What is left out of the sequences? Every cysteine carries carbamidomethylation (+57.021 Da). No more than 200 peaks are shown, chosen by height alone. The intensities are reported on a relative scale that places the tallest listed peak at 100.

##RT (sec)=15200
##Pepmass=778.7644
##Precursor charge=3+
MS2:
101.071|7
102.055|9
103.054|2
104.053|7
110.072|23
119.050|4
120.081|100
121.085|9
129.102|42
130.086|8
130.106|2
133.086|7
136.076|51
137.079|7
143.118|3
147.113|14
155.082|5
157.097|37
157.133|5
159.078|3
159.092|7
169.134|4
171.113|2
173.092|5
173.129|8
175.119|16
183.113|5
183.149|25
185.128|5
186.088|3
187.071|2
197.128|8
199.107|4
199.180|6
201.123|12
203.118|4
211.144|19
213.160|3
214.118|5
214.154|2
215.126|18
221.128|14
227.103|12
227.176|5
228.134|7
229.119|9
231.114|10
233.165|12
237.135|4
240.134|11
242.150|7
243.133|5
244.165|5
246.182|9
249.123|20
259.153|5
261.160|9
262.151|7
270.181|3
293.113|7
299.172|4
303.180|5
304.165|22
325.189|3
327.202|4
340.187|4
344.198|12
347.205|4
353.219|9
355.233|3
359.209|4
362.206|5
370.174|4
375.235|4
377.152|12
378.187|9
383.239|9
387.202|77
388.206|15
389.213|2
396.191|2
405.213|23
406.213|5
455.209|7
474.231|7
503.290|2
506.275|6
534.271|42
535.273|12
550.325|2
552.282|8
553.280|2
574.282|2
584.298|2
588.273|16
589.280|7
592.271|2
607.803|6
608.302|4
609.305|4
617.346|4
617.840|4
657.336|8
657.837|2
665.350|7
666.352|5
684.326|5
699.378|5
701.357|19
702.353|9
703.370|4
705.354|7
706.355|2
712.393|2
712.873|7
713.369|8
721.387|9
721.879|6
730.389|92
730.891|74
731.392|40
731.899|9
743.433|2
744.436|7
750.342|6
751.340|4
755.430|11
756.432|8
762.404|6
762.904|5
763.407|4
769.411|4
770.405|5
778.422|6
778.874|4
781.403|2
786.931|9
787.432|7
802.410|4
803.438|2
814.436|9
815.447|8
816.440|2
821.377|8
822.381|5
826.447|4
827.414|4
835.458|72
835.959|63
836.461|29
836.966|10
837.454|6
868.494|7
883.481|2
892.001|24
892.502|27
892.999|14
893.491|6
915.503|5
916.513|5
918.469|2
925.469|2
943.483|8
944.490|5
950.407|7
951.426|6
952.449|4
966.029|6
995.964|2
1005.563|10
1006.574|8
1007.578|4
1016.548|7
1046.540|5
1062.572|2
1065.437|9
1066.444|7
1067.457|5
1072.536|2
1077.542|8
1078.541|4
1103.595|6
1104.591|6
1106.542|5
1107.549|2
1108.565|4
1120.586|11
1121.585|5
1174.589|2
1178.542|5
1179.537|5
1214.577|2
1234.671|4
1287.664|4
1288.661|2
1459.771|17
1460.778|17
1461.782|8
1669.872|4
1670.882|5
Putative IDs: {"(carb)-LFTFLPLPEIDHIMQLHVK": "99%"}
Formula: C111H172N26O27S
Theoretical neutral mass: 2333.2606 Da
Precursor error: +4.6 ppm
Share of listed intensity explained: 65%
Protein match: Tyrosine--tRNA ligase, mitochondrial (YARS2, Q9Y2Z4)
Location: 320-338
Organism: Homo sapiens
Observed mass: 2333.271 Da
Order not shown by the fragments: P8-E9, H12-I13, M14-L16
Explained peaks: immonium Q 101.07 | immonium E 102.06 | immonium M 104.05 | immonium H 110.07 | immonium F 120.08 | immonium F M+1 121.09 | a1 129.10 | y1-NH3 130.09 | a1 M+1 130.11 | y1 147.11 | b1 157.10 | LP-CO internal 183.15 | PE-CO internal 199.11 | ID-CO internal 201.12 | LP internal 211.14 | QL-CO internal 214.15 | FT-CO internal 221.13 | PE internal 227.10 | ID internal 229.12 | FT-H2O internal 231.11 | FL-CO internal 233.17 | HV internal 237.14 | QL internal 242.15 | EI internal 243.13 | y2 246.18 | FT internal 249.12 | FL internal 261.16 | b2 304.17 | LPE internal 340.19 | TFL-H2O internal 344.20 | TFL internal 362.21 | y3 383.24 | b3-H2O 387.20 | b3-H2O M+1 388.21 | b3-H2O M+2 389.21 | FTF internal 396.19 | b3 405.21 | b3 M+1 406.21 | PEID internal 455.21 | y8++ 503.29 | b4-H2O 534.27 | b4-H2O M+1 535.27 | PLPEI internal 550.33 | b4 552.28 | b4 M+1 553.28 | PEIDH internal 592.27 | y10++ 617.35 | PLPEID internal 665.35 | PLPEID internal M+1 666.35 | PEIDHI internal 705.35 | PEIDHI internal M+1 706.36 | y12-H2O++ 721.39 | y12-NH3++ 721.88 | y12++ 730.39 | y12++ M+1 730.89 | y12++ M+2 731.39 | y12++ M+3 731.90 | y6 755.43 | y6 M+1 756.43 | y13++ 786.93 | y13++ M+1 787.43 | y14-H2O++ 826.45 | y14++ 835.46 | y14++ M+1 835.96 | y14++ M+2 836.46 | y14++ M+3 836.97 | y15-NH3++ 883.48 | y15++ 892.00 | y15++ M+1 892.50 | y15++ M+2 893.00 | y8 1005.56 | y8 M+1 1006.57 | y8 M+2 1007.58 | y9 1120.59 | y9 M+1 1121.59 | y12 1459.77 | y12 M+1 1460.78 | y12 M+2 1461.78

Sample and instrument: The biological source of the sample is Homo sapiens. Sample details: material: cell line; strain: KURAMOCHI. Enzymatic digestion was performed using trypsin. Fragmentation was done with HCD.